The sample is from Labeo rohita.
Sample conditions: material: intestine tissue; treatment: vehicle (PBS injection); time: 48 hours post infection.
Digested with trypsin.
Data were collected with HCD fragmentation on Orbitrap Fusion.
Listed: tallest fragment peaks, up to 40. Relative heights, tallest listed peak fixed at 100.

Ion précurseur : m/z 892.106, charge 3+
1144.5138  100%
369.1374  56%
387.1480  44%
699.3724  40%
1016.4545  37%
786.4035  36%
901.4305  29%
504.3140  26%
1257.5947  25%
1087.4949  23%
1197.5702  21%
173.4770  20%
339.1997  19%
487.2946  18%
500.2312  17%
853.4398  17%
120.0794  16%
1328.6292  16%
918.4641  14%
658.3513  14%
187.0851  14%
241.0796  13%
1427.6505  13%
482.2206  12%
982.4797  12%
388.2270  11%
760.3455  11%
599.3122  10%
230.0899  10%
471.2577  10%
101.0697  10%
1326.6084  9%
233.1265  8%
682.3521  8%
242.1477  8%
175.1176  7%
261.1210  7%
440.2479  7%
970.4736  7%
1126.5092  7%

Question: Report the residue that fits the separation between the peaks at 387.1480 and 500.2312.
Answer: The two peaks differ by 113.0832; this matches leucine or isoleucine (L/I), residue mass 113.0841.

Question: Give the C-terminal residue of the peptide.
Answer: Arginine, written R.

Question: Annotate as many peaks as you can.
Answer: 175.1176 y1 +R, 388.2270 y4 +AAA, 487.2946 y5 +V, 699.3724 y7 +PD, 786.4035 y8 +S, 901.4305 y9 +D, 1016.4545 y10 +D, 1087.4949 y11 +A, 1144.5138 y12 +G, 1257.5947 y13 +I, 1328.6292 y14 +A, 387.1480 b3 +EEQ, 500.2312 b4 +L, 760.3455 b6 +PY, 970.4736 b8 +PI, 682.3521 y7-NH3, 1126.5092 y12-H2O, 241.0796 b2-H2O, 369.1374 b3-H2O, 482.2206 b4-H2O, 233.1265 int PY-CO, 242.1477 int QL, 261.1210 int PY, 339.1997 int QLP, 440.2479 int PIQT, 471.2577 int LPYP, 599.3122 int PYPIQ, 658.3513 int PIQTFA, 101.0697 imm. Q, 120.0794 imm. F

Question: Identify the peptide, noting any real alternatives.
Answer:
* EEQLPYPIQTFAIGADDSPDVAAAR - 0.99

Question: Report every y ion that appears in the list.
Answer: y1, y4, y5, y7, y8, y9, y10, y11, y12, y13 and y14.